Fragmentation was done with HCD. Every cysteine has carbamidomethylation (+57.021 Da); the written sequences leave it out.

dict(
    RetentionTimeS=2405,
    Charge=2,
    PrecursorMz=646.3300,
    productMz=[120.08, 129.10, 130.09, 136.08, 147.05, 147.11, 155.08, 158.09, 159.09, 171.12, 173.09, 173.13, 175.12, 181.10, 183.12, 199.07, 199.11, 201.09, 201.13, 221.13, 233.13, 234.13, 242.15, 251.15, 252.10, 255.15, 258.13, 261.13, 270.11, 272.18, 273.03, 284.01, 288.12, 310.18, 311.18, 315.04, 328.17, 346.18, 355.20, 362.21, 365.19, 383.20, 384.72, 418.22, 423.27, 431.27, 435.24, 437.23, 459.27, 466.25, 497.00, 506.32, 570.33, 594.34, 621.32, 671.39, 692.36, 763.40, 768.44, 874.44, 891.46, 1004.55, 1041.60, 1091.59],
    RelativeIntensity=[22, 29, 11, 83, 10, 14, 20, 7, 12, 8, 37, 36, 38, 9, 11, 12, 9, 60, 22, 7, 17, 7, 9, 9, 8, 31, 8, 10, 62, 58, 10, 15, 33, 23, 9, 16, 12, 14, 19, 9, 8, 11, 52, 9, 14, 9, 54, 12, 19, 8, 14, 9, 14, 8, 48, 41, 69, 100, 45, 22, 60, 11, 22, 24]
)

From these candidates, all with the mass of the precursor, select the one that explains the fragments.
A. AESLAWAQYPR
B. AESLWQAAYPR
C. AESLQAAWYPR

Candidate C, AESLQAAWYPR. Count of matched b and y ions: 7 for A, 7 for B and 10 for C.

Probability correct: 99%
Labelled peaks:
ion	m/z
y6	763.40
immonium Y	136.08
y5	692.36
b3-H2O	270.11
b2	201.09
y7	891.46
y2	272.18
y3	435.24
y4	621.32
y1	175.12
a2	173.09
internal SL-CO	173.13
b3	288.12
y2-NH3	255.15
y9	1091.59
y7-NH3	874.44
internal SL	201.13
internal YP-CO	233.13
immonium W	159.09
y8	1004.55
b4-H2O	383.20
internal SL-H2O	183.12
internal YP	261.13
y3-NH3	418.22
internal LQ	242.15
internal AW	258.13
y1-NH3	158.09